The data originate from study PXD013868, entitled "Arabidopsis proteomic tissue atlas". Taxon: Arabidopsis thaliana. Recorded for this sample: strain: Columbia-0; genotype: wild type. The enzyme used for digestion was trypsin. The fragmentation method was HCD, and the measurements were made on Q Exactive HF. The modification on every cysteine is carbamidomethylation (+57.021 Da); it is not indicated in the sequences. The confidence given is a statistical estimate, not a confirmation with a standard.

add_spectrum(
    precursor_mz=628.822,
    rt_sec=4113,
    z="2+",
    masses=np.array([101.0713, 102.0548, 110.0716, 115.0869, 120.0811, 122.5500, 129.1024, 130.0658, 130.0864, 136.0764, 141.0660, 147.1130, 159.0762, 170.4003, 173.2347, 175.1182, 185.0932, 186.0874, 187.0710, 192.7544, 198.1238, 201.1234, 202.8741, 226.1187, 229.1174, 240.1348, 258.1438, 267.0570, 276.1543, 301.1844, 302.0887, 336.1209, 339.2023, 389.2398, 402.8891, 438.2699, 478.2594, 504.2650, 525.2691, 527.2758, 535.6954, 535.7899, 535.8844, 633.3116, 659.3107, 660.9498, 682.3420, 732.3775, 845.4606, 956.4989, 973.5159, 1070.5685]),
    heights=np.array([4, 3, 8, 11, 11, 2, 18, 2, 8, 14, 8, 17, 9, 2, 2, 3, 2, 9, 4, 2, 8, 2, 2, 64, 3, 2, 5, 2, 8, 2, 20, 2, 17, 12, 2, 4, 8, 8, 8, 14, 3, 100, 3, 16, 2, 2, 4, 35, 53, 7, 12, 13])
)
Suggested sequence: ADPQLVEDLEK (0.99)
Molecular formula: C54H89N13O21 | Monoisotopic mass: 1255.6296 Da | Residues the ladder does not order: A1-D2
What each peak is: 101.07 is immonium Q, 102.05 is immonium E, 129.10 is y1-18, 130.09 is y1-17, 147.11 is y1, 159.08 is a2, 187.07 is b2, 198.12 is internal PQ-28, 201.12 is internal VE-28, 226.12 is internal PQ, 229.12 is internal VE, 258.14 is y2-18, 276.15 is y2, 339.20 is internal PQL, 389.24 is y3, 438.27 is internal PQLV, 478.26 is y8-18^2+, 504.27 is y4, 525.27 is b5, 527.28 is y9-17^2+, 535.79 is y9^2+, 633.31 is y5, 682.34 is internal PQLVED, 732.38 is y6, 845.46 is y7, 956.50 is y8-17, 973.52 is y8, 1070.57 is y9